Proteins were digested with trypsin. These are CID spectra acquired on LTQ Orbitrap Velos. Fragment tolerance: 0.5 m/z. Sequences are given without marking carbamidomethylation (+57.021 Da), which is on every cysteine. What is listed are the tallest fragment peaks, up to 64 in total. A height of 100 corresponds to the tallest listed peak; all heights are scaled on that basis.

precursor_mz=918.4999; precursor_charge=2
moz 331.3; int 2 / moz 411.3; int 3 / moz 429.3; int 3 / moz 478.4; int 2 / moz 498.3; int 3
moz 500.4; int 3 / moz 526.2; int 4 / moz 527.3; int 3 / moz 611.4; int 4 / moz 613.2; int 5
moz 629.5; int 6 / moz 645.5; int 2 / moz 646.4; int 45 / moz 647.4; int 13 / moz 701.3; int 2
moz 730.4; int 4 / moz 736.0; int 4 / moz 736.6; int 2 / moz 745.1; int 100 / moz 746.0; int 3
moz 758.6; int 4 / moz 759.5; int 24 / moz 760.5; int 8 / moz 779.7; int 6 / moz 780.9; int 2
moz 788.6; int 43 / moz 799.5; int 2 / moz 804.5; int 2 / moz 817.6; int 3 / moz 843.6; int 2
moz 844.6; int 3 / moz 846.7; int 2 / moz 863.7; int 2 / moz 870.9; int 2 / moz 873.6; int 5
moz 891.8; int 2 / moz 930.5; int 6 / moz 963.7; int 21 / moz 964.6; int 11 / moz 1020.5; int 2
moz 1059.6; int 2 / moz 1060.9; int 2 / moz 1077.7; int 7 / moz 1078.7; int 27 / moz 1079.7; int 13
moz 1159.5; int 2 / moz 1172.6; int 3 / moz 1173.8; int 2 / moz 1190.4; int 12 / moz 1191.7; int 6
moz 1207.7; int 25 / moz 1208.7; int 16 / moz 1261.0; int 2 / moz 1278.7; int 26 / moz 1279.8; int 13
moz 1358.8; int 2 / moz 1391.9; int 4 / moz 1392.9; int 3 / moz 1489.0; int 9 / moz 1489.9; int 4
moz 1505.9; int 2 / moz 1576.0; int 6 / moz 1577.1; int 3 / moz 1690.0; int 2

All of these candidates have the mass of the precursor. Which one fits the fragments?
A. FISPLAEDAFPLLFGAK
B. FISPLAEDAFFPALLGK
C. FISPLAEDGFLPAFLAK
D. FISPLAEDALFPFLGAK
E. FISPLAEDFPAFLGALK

Option C. The b and y ion matches total 14 for A, 14 for B, 23 for C, 15 for D and 18 for E.

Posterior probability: 0.99
Assignments: 331.3 y3 | 478.4 y4 | 646.4 y6 | 759.5 y7 | 963.7 y9 | 1078.7 y10 | 1207.7 y11 | 1278.7 y12 | 1391.9 y13 | 1489.0 y14 | 745.1 y14(2+) | 1576.0 y15 | 788.6 y15(2+) | 758.6 b7 | 873.6 b8 | 930.5 b9 | 1077.7 b10 | 1358.8 b13 | 1505.9 b14 | 1690.0 b16 | 736.0 y14-18(2+) | 611.4 b6-18 | 1059.6 b10-18 | 1172.6 b11-18 | 647.4 y6 13C | 760.5 y7 13C | 964.6 y9 13C | 1079.7 y10 13C | 1173.8 b11-18 13C | 1208.7 y11 13C | 1279.8 y12 13C | 1392.9 y13 13C | 1489.9 y14 13C | 1577.1 y15 13C